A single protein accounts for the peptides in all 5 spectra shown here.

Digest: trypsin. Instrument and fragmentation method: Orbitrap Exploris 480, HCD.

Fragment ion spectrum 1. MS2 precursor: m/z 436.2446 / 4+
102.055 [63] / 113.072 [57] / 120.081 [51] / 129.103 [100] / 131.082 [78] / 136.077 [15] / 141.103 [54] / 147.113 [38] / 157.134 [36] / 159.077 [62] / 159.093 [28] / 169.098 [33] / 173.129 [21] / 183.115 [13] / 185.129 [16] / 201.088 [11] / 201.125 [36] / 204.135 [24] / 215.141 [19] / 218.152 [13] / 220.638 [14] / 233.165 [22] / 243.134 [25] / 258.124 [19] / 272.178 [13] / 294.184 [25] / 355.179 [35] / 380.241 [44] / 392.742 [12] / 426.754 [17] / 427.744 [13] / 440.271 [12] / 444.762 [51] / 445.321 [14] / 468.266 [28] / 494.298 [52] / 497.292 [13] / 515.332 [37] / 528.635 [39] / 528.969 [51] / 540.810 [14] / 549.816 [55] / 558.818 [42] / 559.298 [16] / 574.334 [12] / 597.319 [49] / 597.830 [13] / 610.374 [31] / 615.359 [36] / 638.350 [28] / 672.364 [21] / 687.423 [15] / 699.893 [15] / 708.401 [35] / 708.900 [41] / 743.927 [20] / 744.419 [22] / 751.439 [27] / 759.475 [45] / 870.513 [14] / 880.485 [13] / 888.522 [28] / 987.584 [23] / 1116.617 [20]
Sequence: GTPAWLEVEGEKLKGK
ID confidence: 0.99
Labelled peaks: 102.055 immonium E, 129.103 y1-H2O, 131.082 a2, 147.113 y1, 159.077 b2, 159.093 immonium W, 204.135 y2, 355.179 int. PAW, 380.241 y7++, 444.762 y8++, 445.321 y4, 468.266 int. PAWL, 494.298 y9++, 528.635 y14+++, 528.969 y14+++ M+1, 549.816 y10-H2O++, 558.818 y10++, 615.359 y11++, 699.893 y12-NH3++, 708.401 y12++, 708.900 y12++ M+1, 743.927 y13++, 759.475 y7, 870.513 y8-H2O, 888.522 y8, 987.584 y9, 1116.617 y10

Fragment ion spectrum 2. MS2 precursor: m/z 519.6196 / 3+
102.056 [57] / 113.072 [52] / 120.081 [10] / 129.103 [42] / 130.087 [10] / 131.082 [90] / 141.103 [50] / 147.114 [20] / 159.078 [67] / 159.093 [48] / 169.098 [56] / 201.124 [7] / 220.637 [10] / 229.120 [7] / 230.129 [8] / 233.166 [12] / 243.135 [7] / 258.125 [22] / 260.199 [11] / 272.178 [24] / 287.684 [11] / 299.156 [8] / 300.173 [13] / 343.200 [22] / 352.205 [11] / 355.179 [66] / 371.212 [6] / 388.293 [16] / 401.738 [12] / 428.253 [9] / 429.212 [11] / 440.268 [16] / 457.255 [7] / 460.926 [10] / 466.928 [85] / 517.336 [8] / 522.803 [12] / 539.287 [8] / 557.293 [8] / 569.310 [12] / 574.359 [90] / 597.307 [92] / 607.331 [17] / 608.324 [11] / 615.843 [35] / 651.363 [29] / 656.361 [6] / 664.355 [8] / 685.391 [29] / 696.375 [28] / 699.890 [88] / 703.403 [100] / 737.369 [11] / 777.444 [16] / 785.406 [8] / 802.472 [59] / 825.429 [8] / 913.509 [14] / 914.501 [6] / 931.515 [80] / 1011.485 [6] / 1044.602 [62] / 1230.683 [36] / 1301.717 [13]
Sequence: GTPAWLEVEGEKLK
ID confidence: 0.99
Labelled peaks: 102.056 immonium E, 129.103 y1-H2O, 130.087 y1-NH3, 131.082 a2, 141.103 int. PA-CO, 147.114 y1, 159.078 b2, 159.093 immonium W, 169.098 int. PA, 201.124 int. EV-CO, 229.120 int. EV, 230.129 int. AW-CO, 243.135 int. LE, 258.125 int. AW, 260.199 y2, 272.178 int. WL-CO, 287.684 y5++, 300.173 int. WL, 343.200 y6-H2O++, 352.205 y6++, 355.179 int. PAW, 371.212 int. AWL, 388.293 y3, 401.738 y7++, 428.253 int. GEKL, 457.255 y8-H2O++, 466.928 y12+++, 517.336 y4, 522.803 y9++, 574.359 y5, 597.307 int. PAWLE, 607.331 y10-NH3++, 608.324 b6-H2O, 615.843 y10++, 651.363 y11++, 685.391 y6-H2O, 696.375 int. PAWLEV, 699.890 y12++, 703.403 y6, 737.369 b7-H2O, 802.472 y7, 913.509 y8-H2O, 931.515 y8, 1044.602 y9, 1230.683 y10, 1301.717 y11

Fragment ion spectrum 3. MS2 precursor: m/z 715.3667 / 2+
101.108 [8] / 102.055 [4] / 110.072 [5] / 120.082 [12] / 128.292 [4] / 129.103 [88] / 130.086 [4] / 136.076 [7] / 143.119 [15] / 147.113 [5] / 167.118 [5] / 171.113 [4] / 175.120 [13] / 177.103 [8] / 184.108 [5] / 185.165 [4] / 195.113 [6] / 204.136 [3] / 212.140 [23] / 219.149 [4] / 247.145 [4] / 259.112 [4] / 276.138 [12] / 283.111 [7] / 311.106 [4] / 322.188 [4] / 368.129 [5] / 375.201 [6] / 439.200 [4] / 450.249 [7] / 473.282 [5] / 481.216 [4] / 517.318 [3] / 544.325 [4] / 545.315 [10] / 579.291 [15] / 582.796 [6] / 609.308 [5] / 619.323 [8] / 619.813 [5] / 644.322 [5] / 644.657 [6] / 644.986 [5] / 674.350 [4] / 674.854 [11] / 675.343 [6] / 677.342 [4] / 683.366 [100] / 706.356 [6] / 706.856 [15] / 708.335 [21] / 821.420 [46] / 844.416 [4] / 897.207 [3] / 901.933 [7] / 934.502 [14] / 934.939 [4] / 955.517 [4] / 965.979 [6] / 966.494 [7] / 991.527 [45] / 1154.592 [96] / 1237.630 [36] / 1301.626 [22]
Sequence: KM(ox)YGILEEQFR
ID confidence: 0.99
Labelled peaks: 101.108 a1, 102.055 immonium E, 120.082 immonium F, 136.076 immonium Y, 143.119 int. GI-CO, 171.113 int. GI, 175.120 y1, 212.140 b2-CH4SO, 259.112 b2-NH3, 276.138 b2, 283.111 int. M(ox)Y-CO, 311.106 int. M(ox)Y, 322.188 y2, 368.129 int. M(ox)YG, 439.200 b3, 450.249 y3, 481.216 int. M(ox)YGI, 545.315 b5-CH4SO, 579.291 y4, 609.308 b5, 683.366 parent-CH4SO++, 706.356 parent-H2O++, 706.856 parent-NH3++, 708.335 y5, 821.420 y6, 934.502 y7, 991.527 y8, 1154.592 y9, 1237.630 y10-CH4SO, 1301.626 y10

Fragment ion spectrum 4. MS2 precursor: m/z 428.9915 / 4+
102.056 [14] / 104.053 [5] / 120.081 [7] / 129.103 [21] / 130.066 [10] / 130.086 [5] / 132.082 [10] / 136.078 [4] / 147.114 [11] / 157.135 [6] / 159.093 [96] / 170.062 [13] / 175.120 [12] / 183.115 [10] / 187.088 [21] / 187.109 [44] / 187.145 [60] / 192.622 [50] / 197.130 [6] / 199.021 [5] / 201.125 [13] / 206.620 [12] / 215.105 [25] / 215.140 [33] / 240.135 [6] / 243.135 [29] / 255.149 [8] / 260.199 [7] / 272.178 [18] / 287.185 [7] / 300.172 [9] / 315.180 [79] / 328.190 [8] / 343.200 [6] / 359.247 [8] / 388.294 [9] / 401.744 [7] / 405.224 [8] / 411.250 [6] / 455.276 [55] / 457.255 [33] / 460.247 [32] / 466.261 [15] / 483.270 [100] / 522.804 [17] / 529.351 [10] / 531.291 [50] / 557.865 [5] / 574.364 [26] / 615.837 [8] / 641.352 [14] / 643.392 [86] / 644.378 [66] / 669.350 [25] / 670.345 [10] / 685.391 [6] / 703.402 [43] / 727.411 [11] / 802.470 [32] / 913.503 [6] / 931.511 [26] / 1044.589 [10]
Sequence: RGTPAWLEVEGEKLK
ID confidence: 0.99
Labelled peaks: 102.056 immonium E, 129.103 y1-H2O, 130.086 y1-NH3, 147.114 y1, 159.093 immonium W, 206.620 b4++, 215.140 int. LE-CO, 243.135 int. LE, 260.199 y2, 272.178 int. WL-CO, 287.185 a3, 300.172 int. WL, 315.180 b3, 343.200 y6-H2O++, 388.294 y3, 401.744 y7++, 455.276 a5, 457.255 y8-H2O++, 466.261 y8++, 483.270 b5, 522.804 y9++, 574.364 y5, 615.837 y10++, 641.352 a6, 669.350 b6, 685.391 y6-H2O, 703.402 y6, 802.470 y7, 913.503 y8-H2O, 931.511 y8

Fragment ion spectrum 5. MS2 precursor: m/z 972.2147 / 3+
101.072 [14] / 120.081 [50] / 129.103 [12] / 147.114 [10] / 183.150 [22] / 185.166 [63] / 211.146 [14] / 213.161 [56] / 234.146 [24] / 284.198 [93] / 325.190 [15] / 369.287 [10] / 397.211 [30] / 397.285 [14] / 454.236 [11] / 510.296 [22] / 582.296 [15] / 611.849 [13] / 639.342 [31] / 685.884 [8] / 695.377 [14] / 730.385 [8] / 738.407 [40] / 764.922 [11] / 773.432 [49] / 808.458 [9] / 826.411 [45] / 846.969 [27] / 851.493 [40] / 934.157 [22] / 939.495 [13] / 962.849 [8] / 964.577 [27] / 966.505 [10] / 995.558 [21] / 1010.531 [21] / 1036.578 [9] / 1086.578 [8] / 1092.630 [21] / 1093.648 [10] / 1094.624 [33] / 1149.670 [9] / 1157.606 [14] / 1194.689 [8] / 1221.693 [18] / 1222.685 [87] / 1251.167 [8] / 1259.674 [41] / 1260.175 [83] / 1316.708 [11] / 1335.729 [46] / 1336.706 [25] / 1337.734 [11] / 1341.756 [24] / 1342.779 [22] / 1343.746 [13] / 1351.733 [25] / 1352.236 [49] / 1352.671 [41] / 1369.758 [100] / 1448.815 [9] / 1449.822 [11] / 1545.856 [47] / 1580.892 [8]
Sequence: VIALPTREDVQFPINEQLIVELYSK
ID confidence: 0.90
Labelled peaks: 101.072 immonium Q, 120.081 immonium F, 129.103 y1-H2O, 147.114 y1, 183.150 int. LP-CO, 185.166 a2, 211.146 int. LP, 213.161 b2, 234.146 y2, 284.198 b3, 325.190 int. PIN, 369.287 a4, 397.211 y3, 397.285 b4, 454.236 int. PINE, 510.296 y4, 582.296 int. PINEQ, 611.849 b11++, 639.342 y5, 695.377 int. PINEQL, 738.407 y6, 764.922 y13-NH3++, 773.432 y13++, 846.969 y14++, 851.493 y7, 964.577 y8, 995.558 b9, 1092.630 y9, 1094.624 b10, 1194.689 a11, 1221.693 y10, 1222.685 b11, 1251.167 y21-NH3++, 1259.674 y21++, 1260.175 y21++ M+1, 1335.729 y11, 1341.756 a12, 1351.733 y23++, 1352.236 y23++ M+1, 1369.758 b12, 1448.815 y12, 1449.822 y12 M+1, 1545.856 y13

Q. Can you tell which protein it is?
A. Small ribosomal subunit protein uS4 (rpsD, A0A4P6HSP9, Solidesulfovibrio carbinolicus).

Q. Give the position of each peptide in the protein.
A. KMYGILEEQFR (65-75), RGTPAWLEVEGEKLK (167-181), GTPAWLEVEGEKLK (168-181), GTPAWLEVEGEKLKGK (168-183), VIALPTREDVQFPINEQLIVELYSK (184-208).

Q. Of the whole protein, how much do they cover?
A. 53 of 208 residues, which is 25%.